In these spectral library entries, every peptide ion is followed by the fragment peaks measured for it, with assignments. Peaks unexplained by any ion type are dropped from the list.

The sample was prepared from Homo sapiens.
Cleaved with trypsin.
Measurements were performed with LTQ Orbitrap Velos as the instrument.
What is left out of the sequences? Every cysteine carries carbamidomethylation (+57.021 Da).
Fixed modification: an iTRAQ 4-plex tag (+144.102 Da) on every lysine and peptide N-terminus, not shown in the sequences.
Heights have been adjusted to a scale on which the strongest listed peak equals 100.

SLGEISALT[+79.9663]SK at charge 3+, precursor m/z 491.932
531.29|100.0 b(4)
461.28|56.8 y(3)-H3PO4
713.40|45.6 b(6)-H2O
378.25|38.0 y(2)
291.22|32.4 y(1)
574.37|30.5 y(4)-H3PO4
644.37|27.9 b(5)
784.43|18.0 b(7)-H2O
287.69|17.2 y(4)-H3PO4(2+)
731.41|15.7 b(6)
732.43|13.0 y(6)-H3PO4
402.25|12.3 b(3)
645.40|12.1 y(5)-H3PO4
503.29|9.4 a(4)
802.44|8.6 b(7)
345.23|8.0 b(2)
232.14|7.1 b(1)
323.21|7.1 y(5)-H3PO4(2+)
145.11|6.2 whole tag
616.38|4.5 a(5)
231.15|3.6 y(3)-H3PO4(2+)
366.72|3.1 y(6)-H3PO4(2+)
131.08|3.0 internal SA-CO
159.08|2.8 internal SA
Estimated probability: 98%

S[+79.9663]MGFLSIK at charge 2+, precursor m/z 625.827
291.22|100.0 y(1)
491.33|39.5 y(3)
404.30|29.9 y(2)
120.08|25.8 F immonium
145.11|19.7 whole tag
549.26|15.7 b(4)-H3PO4
604.42|14.7 y(4)
312.11|14.2 b(1)
345.17|12.3 b(2)-H3PO4
284.11|10.7 a(1)
576.84|7.4 precursor-H3PO4(2+)
402.19|7.1 b(3)-H3PO4
751.48|6.6 y(5)
808.51|5.6 y(6)
Estimated probability: 99%

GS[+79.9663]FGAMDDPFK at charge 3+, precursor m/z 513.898
438.28|100.0 y(2)
535.34|89.6 y(3)
291.22|79.1 y(1)
268.17|63.2 y(3)(2+)
644.26|57.0 b(5)
546.28|48.6 b(5)-H3PO4
475.24|39.7 b(4)-H3PO4
573.22|32.7 b(4)
418.22|26.4 b(3)-H3PO4
104.05|19.7 M immonium
271.15|14.6 b(2)-H3PO4
792.35|11.4 b(7)-H3PO4
616.26|11.3 a(5)
247.07|11.2 internal MD
907.37|9.0 b(8)-H3PO4
145.11|7.7 whole tag
677.32|5.9 b(6)-H3PO4
202.13|5.9 b(1)
362.10|5.5 internal MDD
231.06|4.3 internal DD
369.13|4.2 b(2)
765.39|3.6 y(5)
120.08|3.5 F immonium
775.29|3.4 b(6)
650.37|3.0 y(4)
174.14|2.7 a(1)
203.07|2.3 internal DD-CO
Estimated probability: 99%